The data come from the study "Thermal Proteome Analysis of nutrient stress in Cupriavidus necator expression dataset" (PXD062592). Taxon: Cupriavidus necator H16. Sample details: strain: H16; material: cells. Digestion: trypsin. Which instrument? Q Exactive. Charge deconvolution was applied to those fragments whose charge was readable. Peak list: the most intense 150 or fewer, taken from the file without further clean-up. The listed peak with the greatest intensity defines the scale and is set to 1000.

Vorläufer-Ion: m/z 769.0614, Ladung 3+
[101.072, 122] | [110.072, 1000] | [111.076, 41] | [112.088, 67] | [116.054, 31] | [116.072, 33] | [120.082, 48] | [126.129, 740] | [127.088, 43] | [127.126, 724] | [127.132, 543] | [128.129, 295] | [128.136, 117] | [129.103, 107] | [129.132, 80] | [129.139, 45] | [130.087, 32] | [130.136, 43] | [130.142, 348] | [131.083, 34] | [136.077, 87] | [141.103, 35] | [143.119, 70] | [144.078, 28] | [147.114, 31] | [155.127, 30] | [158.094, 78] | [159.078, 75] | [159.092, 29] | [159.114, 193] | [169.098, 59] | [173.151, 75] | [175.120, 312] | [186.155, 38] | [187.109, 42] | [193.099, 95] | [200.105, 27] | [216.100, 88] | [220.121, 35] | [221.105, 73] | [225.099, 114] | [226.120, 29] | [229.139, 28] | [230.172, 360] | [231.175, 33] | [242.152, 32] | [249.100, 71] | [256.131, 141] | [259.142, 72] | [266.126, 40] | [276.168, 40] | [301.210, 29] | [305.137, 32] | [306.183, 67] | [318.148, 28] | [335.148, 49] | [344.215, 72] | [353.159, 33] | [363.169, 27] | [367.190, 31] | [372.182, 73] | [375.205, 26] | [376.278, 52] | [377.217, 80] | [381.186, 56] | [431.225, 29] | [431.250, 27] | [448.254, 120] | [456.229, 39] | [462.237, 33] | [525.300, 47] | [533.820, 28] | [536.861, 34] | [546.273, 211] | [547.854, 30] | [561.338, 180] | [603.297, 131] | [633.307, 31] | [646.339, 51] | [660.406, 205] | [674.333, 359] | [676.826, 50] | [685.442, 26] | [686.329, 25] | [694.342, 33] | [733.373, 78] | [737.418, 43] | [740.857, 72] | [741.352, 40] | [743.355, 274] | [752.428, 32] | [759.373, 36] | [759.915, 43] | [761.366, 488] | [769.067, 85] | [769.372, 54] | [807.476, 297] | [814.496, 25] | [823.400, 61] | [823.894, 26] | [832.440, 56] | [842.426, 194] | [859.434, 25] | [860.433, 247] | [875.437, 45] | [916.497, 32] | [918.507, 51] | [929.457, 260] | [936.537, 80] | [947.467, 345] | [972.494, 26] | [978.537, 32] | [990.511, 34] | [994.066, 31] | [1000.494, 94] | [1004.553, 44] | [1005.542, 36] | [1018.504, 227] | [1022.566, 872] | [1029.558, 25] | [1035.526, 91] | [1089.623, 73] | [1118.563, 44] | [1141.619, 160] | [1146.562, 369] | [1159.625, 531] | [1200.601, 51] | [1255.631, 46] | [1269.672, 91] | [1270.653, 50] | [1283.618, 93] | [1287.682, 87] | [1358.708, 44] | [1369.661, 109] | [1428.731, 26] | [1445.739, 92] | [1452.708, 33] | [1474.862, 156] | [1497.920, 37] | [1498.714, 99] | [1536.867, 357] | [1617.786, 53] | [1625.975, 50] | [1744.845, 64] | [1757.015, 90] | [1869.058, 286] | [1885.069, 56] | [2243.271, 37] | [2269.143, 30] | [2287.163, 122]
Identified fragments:
y1+: 175.120
y2+: 276.168
y3+: 377.217
y4+: 448.254
y5+: 561.338
y6+: 660.406
y7+: 807.476
y9+: 1022.566
y10+: 1159.625
y11+: 1287.682
b1+: 344.215
b2+: 431.250
b3+: 546.273
b4+: 603.297
b5+: 674.333
b6+: 761.366
b7+: 860.433
b8+: 947.467
b9+: 1018.504
b10+: 1146.562
b11+: 1283.618
b13+: 1498.714
b14++: 823.400
b15+: 1744.845
y1-NH3+: 158.094
y2-NH3+: 259.142
y4-NH3+: 431.225
y8-NH3+: 918.507
y9-H2O+: 1004.553
y9-NH3+: 1005.542
y10-H2O+: 1141.619
y11-H2O+: 1269.672
y11-NH3+: 1270.653
y13-NH3+: 1428.731
y19-H2O++: 972.494
b6-H2O+: 743.355
b7-H2O+: 842.426
b9-H2O+: 1000.494
b11-H2O++: 633.307
b12-H2O++: 676.826
b13-H2O++: 740.857
a5+: 646.339
a6+: 733.373
a7+: 832.440
a9+: 990.511
a10+: 1118.563
a11+: 1255.631
prec+++: 769.067
internal AS-CO: 131.083
internal AS: 159.078
internal SV-CO: 159.114
internal SV-H2O: 169.098
internal SV: 187.109
internal AQ: 200.105
internal SQ: 216.100
internal HS: 225.099
internal QH: 266.126
internal QHS-H2O: 335.148
internal QHS: 353.159
internal SQF: 363.169
internal QFV: 375.205
internal SQFV: 462.237
immonium Q: 101.072
immonium H: 110.072
immonium R-NH3: 112.088
immonium F: 120.082
tag ion: 230.172
tag reporter: 126.129
tag reporter: 127.126
tag reporter: 127.132
tag reporter: 128.129
tag reporter: 128.136
tag reporter: 129.132
tag reporter: 129.139
tag reporter: 130.136
tag reporter: 130.142
immonium H isotope: 111.076
tag ion isotope: 231.175
b13-H2O++ isotope: 741.352
b14++ isotope: 823.894
Peptide call: [TMT6plex]-NSDGASVSAQHSQFVLATTR, 99%
PTMs: a TMT 6/10/11-plex tag on the N-terminus; Elemental formula: C94[13C]4H158N29[15N]O34; Precursor mass error: -1.6 ppm; Cleavages seen: 18 of 19; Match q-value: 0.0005